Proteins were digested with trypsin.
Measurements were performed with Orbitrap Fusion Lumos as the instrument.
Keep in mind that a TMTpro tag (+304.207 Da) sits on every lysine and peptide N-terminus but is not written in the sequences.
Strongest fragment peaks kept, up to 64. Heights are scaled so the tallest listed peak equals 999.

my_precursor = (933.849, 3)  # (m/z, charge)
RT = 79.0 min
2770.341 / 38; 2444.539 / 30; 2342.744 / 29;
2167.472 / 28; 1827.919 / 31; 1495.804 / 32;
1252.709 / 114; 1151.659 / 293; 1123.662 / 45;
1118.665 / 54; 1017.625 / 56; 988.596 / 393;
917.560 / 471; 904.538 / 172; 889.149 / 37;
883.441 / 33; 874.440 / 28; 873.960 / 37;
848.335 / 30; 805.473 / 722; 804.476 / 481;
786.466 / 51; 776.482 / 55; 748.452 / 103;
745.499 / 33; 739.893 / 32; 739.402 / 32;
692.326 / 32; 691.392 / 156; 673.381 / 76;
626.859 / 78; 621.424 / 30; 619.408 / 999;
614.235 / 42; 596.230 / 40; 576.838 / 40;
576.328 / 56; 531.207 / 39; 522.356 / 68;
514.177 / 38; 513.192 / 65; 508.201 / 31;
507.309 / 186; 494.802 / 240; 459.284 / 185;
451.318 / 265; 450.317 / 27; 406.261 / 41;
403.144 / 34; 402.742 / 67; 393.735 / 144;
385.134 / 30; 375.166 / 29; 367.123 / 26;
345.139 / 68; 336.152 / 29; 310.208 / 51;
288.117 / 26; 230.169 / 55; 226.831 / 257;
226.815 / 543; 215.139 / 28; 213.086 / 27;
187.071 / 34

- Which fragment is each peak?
  - 451.318: y1 +K
- 522.356: y2 +A
- 619.408: y3 +P
- 310.208: y3++
- 748.452: y4 +Q[Deamidated]
- 805.473: y5 +G
- 904.538: y6 +V
- 1017.625: y7 +L
- 1118.665: y8 +T
- 406.261: b1 +T
- 507.309: b2 +T
- 691.392: b4 +PS
- 804.476: b5 +I
- 917.560: b6 +I
- 988.596: b7 +A
- 1151.659: b8 +Y
- 1252.709: b9 +T
- 1495.804: b11 +QD
- 673.381: b4-H2O
- 786.466: b5-H2O
- 776.482: a5
- 1123.662: a8
- 187.071: internal GE
- 215.139: internal TL
- 288.117: internal GET
- 336.152: internal AYT
- 345.139: internal TQD
- 403.144: internal DGET
- 508.201: internal YTQD

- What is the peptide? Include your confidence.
  TTPSIIAYTQDGETLVGQ[Deamidated]PAK
Probability: 0.99